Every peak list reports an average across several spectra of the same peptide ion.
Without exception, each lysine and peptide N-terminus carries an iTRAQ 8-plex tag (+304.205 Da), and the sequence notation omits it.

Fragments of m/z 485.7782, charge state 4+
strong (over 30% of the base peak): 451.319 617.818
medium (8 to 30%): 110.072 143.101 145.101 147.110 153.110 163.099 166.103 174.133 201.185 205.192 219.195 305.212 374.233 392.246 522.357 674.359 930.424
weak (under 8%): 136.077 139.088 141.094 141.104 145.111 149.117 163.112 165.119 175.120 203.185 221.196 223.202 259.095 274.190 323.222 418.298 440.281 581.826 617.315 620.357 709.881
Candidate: SLDEVRDDIAAK, probability 0.99
PTMs: only the fixed ones
Theoretical neutral mass: 1939.0836 Da
Bonds covered: 6 of 11
Protein match: Periplasmic chaperone PpiD (ppiD, P0ADY1)
Explained peaks:
intact tag 305.212
b1 392.246
y1 451.319
y2 522.357
b8 2+ 617.818
b3 620.357
b9 2+ 674.359
b10 2+ 709.881

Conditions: Species of origin: Escherichia coli. Fragmentation used: HCD.